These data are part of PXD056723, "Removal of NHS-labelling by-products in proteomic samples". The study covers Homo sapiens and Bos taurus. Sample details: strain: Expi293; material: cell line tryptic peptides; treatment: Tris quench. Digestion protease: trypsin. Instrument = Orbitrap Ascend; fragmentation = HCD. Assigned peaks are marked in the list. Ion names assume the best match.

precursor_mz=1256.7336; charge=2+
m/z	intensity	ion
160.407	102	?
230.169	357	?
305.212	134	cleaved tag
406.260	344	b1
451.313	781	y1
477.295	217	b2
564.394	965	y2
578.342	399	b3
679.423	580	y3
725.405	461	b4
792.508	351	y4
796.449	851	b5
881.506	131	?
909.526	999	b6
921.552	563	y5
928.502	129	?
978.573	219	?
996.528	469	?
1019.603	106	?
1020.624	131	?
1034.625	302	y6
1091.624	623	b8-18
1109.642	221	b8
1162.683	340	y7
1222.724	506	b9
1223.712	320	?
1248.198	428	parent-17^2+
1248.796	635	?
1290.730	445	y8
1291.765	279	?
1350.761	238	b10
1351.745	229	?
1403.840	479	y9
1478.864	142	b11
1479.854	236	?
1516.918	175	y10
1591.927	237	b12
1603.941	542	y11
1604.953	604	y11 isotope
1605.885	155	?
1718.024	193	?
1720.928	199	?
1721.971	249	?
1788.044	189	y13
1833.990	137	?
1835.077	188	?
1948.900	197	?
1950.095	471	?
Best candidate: [TMTpro]-TATFAISILQQIELDLK[TMTpro] [confident, 99%]
Molecular formula: C103[13C]14H196N22[15N]4O33
Monoisotopic mass: 2511.4809 Da
Precursor error: -11.2 ppm
Explained intensity: 70%
Backbone bonds with an ion: 16 of 16
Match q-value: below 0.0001
Measured neutral mass: 2511.453 Da
Residues the ladder does not order: none